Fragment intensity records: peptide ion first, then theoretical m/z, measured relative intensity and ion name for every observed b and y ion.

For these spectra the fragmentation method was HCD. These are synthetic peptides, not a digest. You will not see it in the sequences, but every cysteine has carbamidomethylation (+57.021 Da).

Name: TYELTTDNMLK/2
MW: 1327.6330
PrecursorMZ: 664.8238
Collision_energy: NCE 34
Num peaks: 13
147.113 178 y1
260.197 131 y2
265.118 999 b2
391.237 123 y3
394.161 438 b3
468.247 21 y8^2
505.280 321 y4
507.245 53 b4
620.307 190 y5
721.355 449 y6
822.403 855 y7
935.487 635 y8
1064.529 890 y9

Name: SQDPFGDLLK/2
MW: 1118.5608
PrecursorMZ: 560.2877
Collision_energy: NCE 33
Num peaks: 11
147.113 182 y1
216.098 507 b2
260.197 56 y2
331.125 232 b3
373.281 105 y3
395.229 106 y7^2
488.308 27 y4
545.329 183 y5
692.398 166 y6
789.451 999 y7
904.477 452 y8

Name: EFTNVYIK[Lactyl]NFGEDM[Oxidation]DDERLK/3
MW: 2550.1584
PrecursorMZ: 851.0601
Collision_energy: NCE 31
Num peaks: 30
147.113 350 y1
260.197 194 y2
277.118 488 b2
378.166 397 b3
416.298 213 y3
461.719 55 y7^2
492.209 246 b4
534.274 145 b8^2
545.341 475 y4
591.277 131 b5
660.367 411 y5
685.798 237 y11^2
742.820 185 y12^2
775.394 300 y6
815.375 28 b13^2
842.878 999 y13^2
867.425 360 b7
899.420 323 y14^2
922.430 210 y7
980.951 843 y15^2
1030.486 65 y16^2
1037.457 232 y8
1138.031 152 y18^2
1166.499 121 y9
1223.521 340 y10
1370.589 189 y11
1484.632 302 y12
1684.748 137 y13
1797.832 92 y14
1960.896 25 y15

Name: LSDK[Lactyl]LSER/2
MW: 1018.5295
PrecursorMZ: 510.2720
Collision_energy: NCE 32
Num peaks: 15
175.119 391 y1
201.123 468 b2
304.162 59 y2
316.150 206 b3
352.701 106 y5^2
391.194 696 y3
410.214 77 y6^2
453.730 48 y7^2
504.278 681 y4
516.266 148 b4
704.394 674 y5
716.383 27 b6
819.421 999 y6
845.425 3 b7
906.453 977 y7

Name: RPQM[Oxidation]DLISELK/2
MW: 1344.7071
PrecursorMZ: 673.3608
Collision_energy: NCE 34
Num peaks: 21
147.113 999 y1
254.161 84 b2
260.197 899 y2
322.645 73 b5^2
379.187 93 b6^2
389.239 91 y3
435.729 35 b7^2
476.271 293 y4
479.245 73 b8^2
529.255 29 b4
589.356 25 y5
595.310 27 y10^2
600.308 34 b10^2
644.282 313 b5
702.440 95 y6
757.366 450 b6
817.467 36 y7
870.450 225 b7
957.482 147 b8
1086.525 719 b9
1199.609 173 b10

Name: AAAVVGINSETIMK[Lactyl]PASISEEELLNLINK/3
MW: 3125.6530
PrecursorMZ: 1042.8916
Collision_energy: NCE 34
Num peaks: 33
143.081 345 b2
147.113 196 y1
214.119 999 b3
244.166 37 y4^2
261.156 943 y2
313.187 939 b4
374.240 450 y3
412.255 369 b5
469.277 348 b6
487.324 294 y4
582.361 296 b7
601.367 755 y5
696.404 96 b8
714.451 434 y6
783.436 94 b9
827.535 325 y7
835.454 105 y15^2
912.479 110 b10
913.490 92 b18^2
935.512 42 y16^2
956.578 202 y8
1013.526 225 b11
1085.620 319 y9
1126.610 76 b12
1214.663 182 y10
1257.651 153 b13
1301.695 876 y11
1414.779 250 y12
1457.767 81 b14
1501.811 238 y13
1572.848 80 y14
1669.901 882 y15
1870.017 40 y16

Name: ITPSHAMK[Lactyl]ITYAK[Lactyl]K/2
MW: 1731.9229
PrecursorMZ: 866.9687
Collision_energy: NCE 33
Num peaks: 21
147.113 326 y1
215.139 179 b2
347.229 875 y2
418.266 512 y3
469.742 81 b8^2
581.329 219 y4
607.320 65 b6
667.860 568 y10^2
682.377 534 y5
711.376 153 y11^2
759.903 999 y12^2
795.461 276 y6
810.427 283 y13^2
938.476 225 b8
995.577 270 y7
1051.560 111 b9
1126.618 440 y8
1197.655 594 y9
1334.714 199 y10
1421.746 171 y11
1518.798 254 y12